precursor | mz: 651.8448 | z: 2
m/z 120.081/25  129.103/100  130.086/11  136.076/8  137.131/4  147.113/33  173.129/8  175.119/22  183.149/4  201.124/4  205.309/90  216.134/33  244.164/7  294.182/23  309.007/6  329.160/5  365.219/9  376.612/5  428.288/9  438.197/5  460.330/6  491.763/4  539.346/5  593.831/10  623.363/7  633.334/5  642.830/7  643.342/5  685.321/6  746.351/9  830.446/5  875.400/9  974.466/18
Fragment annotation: y1 +K 147.113, y2 +F 294.182, y3 +A 365.219, y6 +MSY 746.351, y7 +E 875.400, y7²⁺ 438.197, y8 +V 974.466, b2 +IS 201.124, b4 +KV 428.288, y1-H2O 129.103, y1-NH3 130.086, a2 173.129, precursor-H2O²⁺ 642.830, immonium F 120.081, immonium Y 136.076
Best candidate: ISKVEMSYAFK, almost certain, 99%
Mods: none; Monoisotopic mass: 1301.6690 Da; Mass error: +4.7 ppm; Intensity explained: 55%; Backbone bonds with an ion: 7 of 10; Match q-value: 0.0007; Protein: DNA-directed RNA polymerase subunit beta (PF1564, Q8U0M3); Position in protein: 1086-1096; Measured neutral mass: 1301.675 Da; Order taken from the database: I1-S2, M6-Y8

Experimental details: Organism(s): Pyrococcus furiosus. The sample: material: His-tag affinity eluate from cell lysate; genotype: His-tagged rpoD (RNA polymerase subunit D); treatment: pulldown bait: His-tagged RNA polymerase; time: 12 hours growth; medium: half-strength SME with yeast extract, peptone, pyruvate; setting: 95 °C, anaerobic. Digested with trypsin. Instrument used: Q Exactive HF.